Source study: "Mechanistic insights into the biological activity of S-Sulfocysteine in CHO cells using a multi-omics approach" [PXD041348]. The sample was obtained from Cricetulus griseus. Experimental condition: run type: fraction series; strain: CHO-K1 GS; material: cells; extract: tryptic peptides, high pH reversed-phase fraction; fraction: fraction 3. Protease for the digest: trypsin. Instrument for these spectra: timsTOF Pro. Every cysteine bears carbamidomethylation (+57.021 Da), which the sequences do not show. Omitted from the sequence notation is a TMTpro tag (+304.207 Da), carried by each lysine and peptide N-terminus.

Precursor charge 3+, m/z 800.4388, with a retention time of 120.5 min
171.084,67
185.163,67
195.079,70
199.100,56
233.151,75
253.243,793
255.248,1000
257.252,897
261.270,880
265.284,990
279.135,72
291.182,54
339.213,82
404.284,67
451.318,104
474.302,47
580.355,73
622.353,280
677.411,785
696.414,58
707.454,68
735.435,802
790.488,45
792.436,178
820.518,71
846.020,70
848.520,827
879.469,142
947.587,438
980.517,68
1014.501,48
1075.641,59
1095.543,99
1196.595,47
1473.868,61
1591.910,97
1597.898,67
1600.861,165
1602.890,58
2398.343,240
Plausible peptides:
1. VSMLIVQQTDTSDPEK (firm, 99%)
Mods: only the fixed ones; Precursor mass error: +1.5 ppm; Bond coverage: 14 of 15
Peak annotations: 339.213 = y3++ | 404.284 = b1 | 451.318 = y1 | 580.355 = y2 | 622.353 = b3 | 677.411 = y3 | 735.435 = b4 | 792.436 = y4 | 848.520 = b5 | 879.469 = y5 | 947.587 = b6 | 980.517 = y6 | 1075.641 = b7 | 1095.543 = y7 | 1196.595 = y8